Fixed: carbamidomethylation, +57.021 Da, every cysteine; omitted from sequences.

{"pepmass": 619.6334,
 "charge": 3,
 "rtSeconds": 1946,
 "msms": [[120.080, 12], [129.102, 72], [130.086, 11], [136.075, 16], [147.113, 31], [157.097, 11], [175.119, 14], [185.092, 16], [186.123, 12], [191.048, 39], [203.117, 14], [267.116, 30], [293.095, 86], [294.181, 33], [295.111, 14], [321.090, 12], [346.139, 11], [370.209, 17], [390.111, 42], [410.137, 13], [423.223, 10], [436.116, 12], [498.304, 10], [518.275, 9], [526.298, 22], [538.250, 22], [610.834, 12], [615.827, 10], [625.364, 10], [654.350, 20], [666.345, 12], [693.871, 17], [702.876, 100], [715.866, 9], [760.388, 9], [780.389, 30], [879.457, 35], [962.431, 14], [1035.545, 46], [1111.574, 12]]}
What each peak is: imm(F) 120.08, y1-H2O+ 129.10, y1-NH3+ 130.09, y1+ 147.11, GV internal 157.10, PS internal 185.09, GK internal 186.12, b1+ 191.05, y2+ 294.18, PSGK internal 370.21, y3+ 423.22, y9++ 518.28, PSGKGV internal 526.30, y4+ 538.25, y11++ 610.83, y12++ 654.35, y5+ 666.35, y13-H2O++ 693.87, y13++ 702.88, y14++ 760.39, y6+ 780.39, y7+ 879.46, y9+ 1035.55
Call: [+43.0058]-M[+15.9949]FDPSGKGVVNKDEFK - very high, 99%
Theoretical neutral mass: 1855.8774 Da; Share of listed intensity explained: 64%; Backbone bonds with an ion: 13 of 15

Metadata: The material is from Homo sapiens. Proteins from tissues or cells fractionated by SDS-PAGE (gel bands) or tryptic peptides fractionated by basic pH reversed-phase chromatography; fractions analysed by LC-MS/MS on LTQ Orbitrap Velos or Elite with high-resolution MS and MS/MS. Recorded for this sample: clinical group: histologically normal; time: fetal; material: heart; extract: basic reversed-phase peptide fractionation; method: basic reversed-phase fractionation, LTQ Orbitrap Elite; fraction: 15. Digested with trypsin. Tandem mass spectra were obtained by HCD.